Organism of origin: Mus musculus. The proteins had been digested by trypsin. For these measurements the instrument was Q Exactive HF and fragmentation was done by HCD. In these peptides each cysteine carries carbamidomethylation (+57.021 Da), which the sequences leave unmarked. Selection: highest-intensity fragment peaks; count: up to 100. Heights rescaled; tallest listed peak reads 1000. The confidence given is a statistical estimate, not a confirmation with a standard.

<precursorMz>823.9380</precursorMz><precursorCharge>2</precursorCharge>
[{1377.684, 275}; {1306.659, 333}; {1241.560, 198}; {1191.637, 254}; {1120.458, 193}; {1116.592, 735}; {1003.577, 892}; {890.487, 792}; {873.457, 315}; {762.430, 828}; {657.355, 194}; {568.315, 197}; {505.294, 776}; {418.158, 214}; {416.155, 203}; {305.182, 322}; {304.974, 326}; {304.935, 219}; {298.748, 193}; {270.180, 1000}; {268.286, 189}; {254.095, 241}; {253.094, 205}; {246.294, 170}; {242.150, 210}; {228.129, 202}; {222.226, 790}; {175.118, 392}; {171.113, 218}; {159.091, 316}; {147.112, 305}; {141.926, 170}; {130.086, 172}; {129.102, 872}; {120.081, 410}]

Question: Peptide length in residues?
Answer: Length: 17 residues.

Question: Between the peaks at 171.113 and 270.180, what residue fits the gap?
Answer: Gap: 99.067 | Match: valine (V) | Residue mass: 99.068

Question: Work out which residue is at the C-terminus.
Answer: Lysine [K].

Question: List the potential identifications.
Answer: LGVADGMLQTGVTVGTK, probability 0.99

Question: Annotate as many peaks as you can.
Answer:
- y1 +K, 147.112
- y3 +GT, 305.182
- y5 +TV, 505.294
- y8 +TGV, 762.430
- y9 +Q, 890.487
- y10 +L, 1003.577
- y12 +GM, 1191.637
- y13 +D, 1306.659
- y14 +A, 1377.684
- b2 +LG, 171.113
- b3 +V, 270.180
- y1-H2O, 129.102
- y1-NH3, 130.086
- y9-NH3, 873.457
- y11-H2O, 1116.592
- internal LQ, 242.150

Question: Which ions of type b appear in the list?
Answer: b2 and b3.

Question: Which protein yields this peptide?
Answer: NAD(P)H oxidoreductase RTN4IP1, mitochondrial (Rtn4ip1, Q924D0), residues 311 to 327.